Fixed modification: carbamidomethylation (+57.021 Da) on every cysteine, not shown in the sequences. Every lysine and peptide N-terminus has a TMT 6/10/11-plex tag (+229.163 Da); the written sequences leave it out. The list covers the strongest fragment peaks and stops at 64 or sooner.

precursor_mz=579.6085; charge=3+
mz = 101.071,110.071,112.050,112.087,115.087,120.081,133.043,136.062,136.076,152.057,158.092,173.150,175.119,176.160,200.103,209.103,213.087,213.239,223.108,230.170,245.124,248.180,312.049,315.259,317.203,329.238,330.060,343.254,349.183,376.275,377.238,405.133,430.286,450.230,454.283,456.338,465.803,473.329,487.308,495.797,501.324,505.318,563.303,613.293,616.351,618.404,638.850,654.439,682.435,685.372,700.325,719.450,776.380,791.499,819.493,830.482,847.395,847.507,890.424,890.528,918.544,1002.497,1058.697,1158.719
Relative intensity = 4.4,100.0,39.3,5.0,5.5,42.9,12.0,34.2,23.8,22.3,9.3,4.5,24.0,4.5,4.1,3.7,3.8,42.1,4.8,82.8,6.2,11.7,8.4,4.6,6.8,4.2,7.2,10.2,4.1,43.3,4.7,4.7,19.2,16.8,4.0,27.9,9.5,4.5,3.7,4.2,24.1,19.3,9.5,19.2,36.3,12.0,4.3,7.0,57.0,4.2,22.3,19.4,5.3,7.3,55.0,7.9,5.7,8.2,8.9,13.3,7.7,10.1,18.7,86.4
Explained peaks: intact tag = 230.170 | Imm-F = 120.081 | b_4 = 616.351 | b_3 = 501.324 | y_1 = 175.119 | Imm-Y = 136.076 | y_6 = 700.325 | b_2 = 430.286 | y_5 = 613.293 | y_4 = 450.230 | Imm-C(cam) = 133.043 | y_1-NH3 = 158.092 | b_6 = 890.424 | b_1 = 317.203 | y_2-NH3 = 245.124 | y_7 = 847.395 | b_5 = 776.380 | Imm-R-NH3 = 112.087 | a_3 = 473.329 | y_3 = 349.183
Call: SLADCNFSYTSSR
Probability correct: 99%
PTMs: only the fixed ones | Formula: C70[13C]4H114N19[15N]O26S | Bond coverage: 11 of 12 | Protein's organism: Homo sapiens | Measured neutral mass: 1735.804 Da

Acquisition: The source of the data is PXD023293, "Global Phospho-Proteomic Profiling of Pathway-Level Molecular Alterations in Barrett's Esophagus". Source organism: Homo sapiens. Sample details: material: esophageal biopsy; multiplexed: Barrett's esophagus, paired adjacent normal and non-Barrett's control biopsies. Digestion was done with trypsin. Instrument | Q Exactive HF-X. These are deconvoluted peaks, so an ion of higher charge, the precursor included, can appear at its 1+ m/z.